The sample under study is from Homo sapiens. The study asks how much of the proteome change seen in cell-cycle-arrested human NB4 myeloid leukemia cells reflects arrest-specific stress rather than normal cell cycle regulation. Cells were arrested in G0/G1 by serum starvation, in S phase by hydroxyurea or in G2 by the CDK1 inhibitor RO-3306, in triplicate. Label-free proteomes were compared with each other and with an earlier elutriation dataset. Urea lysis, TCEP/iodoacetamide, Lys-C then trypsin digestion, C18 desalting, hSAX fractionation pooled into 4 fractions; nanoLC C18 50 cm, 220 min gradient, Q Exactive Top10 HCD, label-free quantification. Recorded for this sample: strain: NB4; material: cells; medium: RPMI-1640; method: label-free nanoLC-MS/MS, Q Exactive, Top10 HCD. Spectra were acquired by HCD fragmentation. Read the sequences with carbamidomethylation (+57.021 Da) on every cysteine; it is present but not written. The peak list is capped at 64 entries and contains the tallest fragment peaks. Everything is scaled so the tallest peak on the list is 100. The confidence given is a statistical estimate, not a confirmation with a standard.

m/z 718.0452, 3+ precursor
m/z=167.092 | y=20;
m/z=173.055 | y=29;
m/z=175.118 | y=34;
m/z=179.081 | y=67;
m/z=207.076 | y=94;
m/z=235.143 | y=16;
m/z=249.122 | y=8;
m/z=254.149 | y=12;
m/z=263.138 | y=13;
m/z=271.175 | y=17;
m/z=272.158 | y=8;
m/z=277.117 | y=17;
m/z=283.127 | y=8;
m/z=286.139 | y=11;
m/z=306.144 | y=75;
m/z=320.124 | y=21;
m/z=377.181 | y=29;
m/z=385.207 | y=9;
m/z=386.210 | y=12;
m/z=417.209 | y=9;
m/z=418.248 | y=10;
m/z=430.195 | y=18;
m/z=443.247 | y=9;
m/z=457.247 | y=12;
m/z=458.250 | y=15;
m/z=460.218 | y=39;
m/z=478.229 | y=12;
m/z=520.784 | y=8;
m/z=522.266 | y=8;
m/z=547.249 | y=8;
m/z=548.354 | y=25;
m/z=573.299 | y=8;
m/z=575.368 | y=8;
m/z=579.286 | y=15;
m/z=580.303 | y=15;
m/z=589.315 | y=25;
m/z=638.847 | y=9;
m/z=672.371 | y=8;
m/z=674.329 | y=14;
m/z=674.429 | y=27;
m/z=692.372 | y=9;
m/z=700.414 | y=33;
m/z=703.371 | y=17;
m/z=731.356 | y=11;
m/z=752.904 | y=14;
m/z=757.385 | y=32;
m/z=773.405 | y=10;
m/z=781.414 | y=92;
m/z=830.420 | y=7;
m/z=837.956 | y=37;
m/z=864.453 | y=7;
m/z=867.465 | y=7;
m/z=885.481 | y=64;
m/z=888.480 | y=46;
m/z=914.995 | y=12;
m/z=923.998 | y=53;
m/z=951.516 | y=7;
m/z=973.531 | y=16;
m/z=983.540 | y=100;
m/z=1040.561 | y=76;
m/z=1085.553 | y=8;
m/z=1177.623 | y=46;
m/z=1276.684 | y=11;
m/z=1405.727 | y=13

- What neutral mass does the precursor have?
  The expression (m/z − 1.00728) × 3 evaluates to 2151.114 Da.

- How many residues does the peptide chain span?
  19 residues in total.

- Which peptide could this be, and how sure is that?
  [Carbamyl]-YVATLGVEVHPLVFHTNRG (prob. 0.99)

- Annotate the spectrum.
  207.076 = b(1); 781.414 = y(14)^2+; 1040.561 = y(9); 306.144 = b(2); 179.081 = a(1); 923.998 = y(17)^2+; 888.480 = y(16)^2+; 1177.623 = y(10); 460.218 = b(4)-18; 837.956 = y(15)^2+; 377.181 = b(3); 589.315 = y(10)^2+; 703.371 = y(12)^2+; 973.531 = y(18)^2+; 580.303 = y(10)-18^2+; 752.904 = y(13)^2+; 1405.727 = y(12); 914.995 = y(17)-18^2+; 478.229 = b(4); 254.149 = internal-VAT-18; 1276.684 = y(11); 731.356 = y(6); 286.139 = internal-GVE; 385.207 = internal-GVEV; 638.847 = y(11)^2+; 573.299 = b(5)-18; 272.158 = internal-VAT; 520.784 = y(9)^2+; 830.420 = y(7)

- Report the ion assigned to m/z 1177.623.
  m/z 1177.623 is y(10): the last 10 residues (HPLVFHTNRG), charge 1+.

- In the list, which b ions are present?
  b1, b2, b3 and b4.